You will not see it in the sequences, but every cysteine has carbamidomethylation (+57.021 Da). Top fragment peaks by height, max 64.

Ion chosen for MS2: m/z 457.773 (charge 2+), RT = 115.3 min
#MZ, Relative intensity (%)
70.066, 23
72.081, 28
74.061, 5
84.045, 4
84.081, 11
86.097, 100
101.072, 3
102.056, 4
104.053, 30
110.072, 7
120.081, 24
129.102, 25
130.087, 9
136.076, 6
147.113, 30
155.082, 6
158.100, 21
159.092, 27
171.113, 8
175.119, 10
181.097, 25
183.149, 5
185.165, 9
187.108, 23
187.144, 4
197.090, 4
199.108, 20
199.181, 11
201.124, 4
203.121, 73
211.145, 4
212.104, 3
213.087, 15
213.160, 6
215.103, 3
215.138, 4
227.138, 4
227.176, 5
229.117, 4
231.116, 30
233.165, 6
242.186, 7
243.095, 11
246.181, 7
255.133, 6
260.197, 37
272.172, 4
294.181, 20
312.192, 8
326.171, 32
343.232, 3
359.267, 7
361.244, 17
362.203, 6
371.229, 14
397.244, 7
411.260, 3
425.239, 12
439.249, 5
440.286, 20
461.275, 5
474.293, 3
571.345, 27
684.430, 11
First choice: MVIPDLVK
Probability: 0.99
Not ruled out: n/a
Modified residues: none | Molecular formula: C42H75N9O11S | Calculated mass: 913.5307 Da | Share of listed intensity explained: 55% | Cleavages seen: 6 of 7 | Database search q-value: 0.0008 | Protein match: Uncharacterized protein (CELE_ZK1053.2, O45994) | Neutral mass: 913.531 Da
What each peak is: 86.097 imm L/I, 203.121 a2, 326.171 int. IPD, 147.113 y1, 231.116 b2, 104.053 imm M, 72.081 imm V, 571.345 y5, 129.102 y1-18, 70.066 imm P, 213.087 int. PD, 425.239 int. VIPD, 84.081 imm K-17, 684.430 y6, 130.087 y1-17, 185.165 int. VI-28, 359.267 y3, 246.181 y2, 213.160 int. VI, 183.149 int. IP-28, 201.124 int. DL-28, 229.117 int. DL, 211.145 int. IP, 474.293 y4

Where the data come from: Species in the dataset: Caenorhabditis elegans and Homo sapiens. The peptides come from proteins digested with trypsin. Run on Q Exactive HF, fragmented with HCD.